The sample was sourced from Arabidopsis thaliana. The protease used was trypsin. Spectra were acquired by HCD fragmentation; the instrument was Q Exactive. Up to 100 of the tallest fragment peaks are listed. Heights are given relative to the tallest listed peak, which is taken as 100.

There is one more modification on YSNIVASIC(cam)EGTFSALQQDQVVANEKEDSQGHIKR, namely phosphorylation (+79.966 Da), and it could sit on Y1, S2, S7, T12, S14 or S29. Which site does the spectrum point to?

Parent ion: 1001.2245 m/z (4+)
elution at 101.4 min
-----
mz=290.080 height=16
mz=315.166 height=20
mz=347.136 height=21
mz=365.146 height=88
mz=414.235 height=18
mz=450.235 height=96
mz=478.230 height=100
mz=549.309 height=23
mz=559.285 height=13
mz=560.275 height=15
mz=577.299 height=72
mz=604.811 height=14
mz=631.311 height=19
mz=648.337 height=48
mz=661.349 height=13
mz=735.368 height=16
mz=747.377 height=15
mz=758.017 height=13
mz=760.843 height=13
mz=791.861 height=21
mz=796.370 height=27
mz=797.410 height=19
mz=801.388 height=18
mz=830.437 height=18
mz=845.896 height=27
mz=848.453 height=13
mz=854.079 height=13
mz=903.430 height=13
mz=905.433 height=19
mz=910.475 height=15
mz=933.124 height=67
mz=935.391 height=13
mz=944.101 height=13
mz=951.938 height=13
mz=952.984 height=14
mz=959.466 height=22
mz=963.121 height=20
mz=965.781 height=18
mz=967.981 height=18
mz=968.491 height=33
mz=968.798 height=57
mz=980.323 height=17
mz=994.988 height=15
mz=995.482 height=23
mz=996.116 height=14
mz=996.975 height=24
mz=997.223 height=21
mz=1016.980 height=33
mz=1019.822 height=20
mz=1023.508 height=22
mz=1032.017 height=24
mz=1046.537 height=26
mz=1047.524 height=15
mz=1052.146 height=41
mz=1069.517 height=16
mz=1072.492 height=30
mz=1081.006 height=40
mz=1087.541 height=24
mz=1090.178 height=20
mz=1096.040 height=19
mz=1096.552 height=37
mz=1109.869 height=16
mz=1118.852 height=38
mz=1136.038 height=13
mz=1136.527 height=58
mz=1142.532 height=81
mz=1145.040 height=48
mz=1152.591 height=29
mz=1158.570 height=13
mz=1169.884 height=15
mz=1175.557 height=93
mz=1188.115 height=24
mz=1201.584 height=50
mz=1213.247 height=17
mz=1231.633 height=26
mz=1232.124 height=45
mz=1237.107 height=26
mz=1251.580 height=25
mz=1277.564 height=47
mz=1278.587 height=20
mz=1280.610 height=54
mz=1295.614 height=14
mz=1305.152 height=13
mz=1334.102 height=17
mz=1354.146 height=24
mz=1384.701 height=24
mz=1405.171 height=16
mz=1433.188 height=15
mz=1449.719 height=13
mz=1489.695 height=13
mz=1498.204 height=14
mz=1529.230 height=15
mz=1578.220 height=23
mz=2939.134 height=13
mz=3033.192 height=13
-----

Modified at S29: YSNIVASIC(cam)EGTFSALQQDQVVANEKEDS(ph)QGHIKR. With the modification on S29 there is a fit to y18++ at 1081.006, y19++ at 1145.040 and y20++ at 1201.584; with it on S14 there is not. The assignment to S29 agrees with y19++ at 1145.040, y20++ at 1201.584 and y22++ at 1280.610, while the assignment to T12 does not. A fit to y19++ at 1145.040, y20++ at 1201.584 and y22++ at 1280.610 is obtained with S29 and not with S7.

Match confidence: secure
Fragment ions: y7 at 905.433, y12++ at 760.843, y13++ at 796.370, y14++ at 845.896, y16++ at 959.466, y17++ at 1016.980, y18++ at 1081.006, y19++ at 1145.040, y20++ at 1201.584, y20+++ at 801.388, y21++ at 1237.107, y22++ at 1280.610, y22+++ at 854.079, y23++ at 1354.146, y25++ at 1433.188, y27+++ at 1052.146, y29+++ at 1118.852, y30+++ at 1142.532, y31+++ at 1175.557, y32+++ at 1213.247, b3 at 365.146, b4 at 478.230, b5 at 577.299, b6 at 648.337, b7 at 735.368, b8 at 848.453, y13-H3PO4++ at 747.377, y16-H3PO4++ at 910.475, y17-H3PO4++ at 967.981, y18-H3PO4++ at 1032.017, y18-NH3++ at 1072.492, y19-H3PO4++ at 1096.040, y19-H2O++ at 1136.038, y19-NH3++ at 1136.527, y20-H3PO4++ at 1152.591, y21-H3PO4++ at 1188.115, y22-H3PO4++ at 1231.633, y23-H3PO4++ at 1305.152, b3-H2O at 347.136, b5-H2O at 559.285, b5-NH3 at 560.275, b6-NH3 at 631.311, b8-H2O at 830.437, a4 at 450.235, precursor-NH3++++ at 996.975, int C(cam)E at 290.080, int SNI at 315.166, int SNIV at 414.235, y17-H3PO4++ iso1 at 968.491, precursor-NH3++++ iso1 at 997.223, y22-H3PO4++ iso1 at 1232.124